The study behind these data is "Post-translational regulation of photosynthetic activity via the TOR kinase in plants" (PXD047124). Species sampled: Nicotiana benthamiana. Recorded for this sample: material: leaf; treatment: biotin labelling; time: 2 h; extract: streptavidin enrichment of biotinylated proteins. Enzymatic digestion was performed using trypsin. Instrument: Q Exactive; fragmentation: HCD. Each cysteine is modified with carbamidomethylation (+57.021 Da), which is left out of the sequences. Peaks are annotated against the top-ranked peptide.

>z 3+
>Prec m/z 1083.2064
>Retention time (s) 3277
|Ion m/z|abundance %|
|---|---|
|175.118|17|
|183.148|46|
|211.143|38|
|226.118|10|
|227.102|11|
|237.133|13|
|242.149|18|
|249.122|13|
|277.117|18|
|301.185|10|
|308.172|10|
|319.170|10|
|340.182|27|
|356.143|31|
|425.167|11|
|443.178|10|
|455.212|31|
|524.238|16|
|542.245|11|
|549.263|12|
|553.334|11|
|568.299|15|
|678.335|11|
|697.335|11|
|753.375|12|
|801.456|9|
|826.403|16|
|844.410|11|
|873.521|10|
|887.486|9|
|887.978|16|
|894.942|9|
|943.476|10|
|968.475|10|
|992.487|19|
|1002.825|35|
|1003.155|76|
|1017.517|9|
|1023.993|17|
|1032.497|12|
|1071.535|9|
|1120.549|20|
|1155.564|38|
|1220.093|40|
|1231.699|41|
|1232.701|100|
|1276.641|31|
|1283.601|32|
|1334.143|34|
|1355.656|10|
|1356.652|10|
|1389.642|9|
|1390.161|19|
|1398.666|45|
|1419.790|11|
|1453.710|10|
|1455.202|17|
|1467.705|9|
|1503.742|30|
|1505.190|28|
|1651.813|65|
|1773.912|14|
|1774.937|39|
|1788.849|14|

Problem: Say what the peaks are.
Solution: 175.118 -> y1 +R, 319.170 -> y3 +GS, 549.263 -> y5 +TE, 992.487 -> y9, 1120.549 -> y11 +GA, 1283.601 -> y12 +Y, 1453.710 -> y14 +GI, 1651.813 -> y16 +PT, 826.403 -> y16++, 1788.849 -> y17 +H, 894.942 -> y17++, 968.475 -> y18++ +F, 1032.497 -> y19++ +Q, 1155.564 -> y21++ +FV, 1220.093 -> y22++ +E, 1276.641 -> y23++ +L, 1334.143 -> y24++ +D, 1398.666 -> y25++ +E, 1455.202 -> y26++ +L, 1503.742 -> y27++ +P, 1002.825 -> y27+++, 242.149 -> b3 +AGL, 1023.993 -> y19-NH3++, 1389.642 -> y25-H2O++, 1390.161 -> y25-NH3++, 678.335 -> b7-H2O, 183.148 -> int LP-CO, 211.143 -> int LP, 249.122 -> int EF-CO, 277.117 -> int EF, 455.212 -> int PLED, 568.299 -> int PLEDL, 697.335 -> int PLEDLE, 1003.155 -> y27+++ M+1

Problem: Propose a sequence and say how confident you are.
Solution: AGLPLEDLEFVQFHPTGIYGAGCLITEGSR
Probability correct: 0.99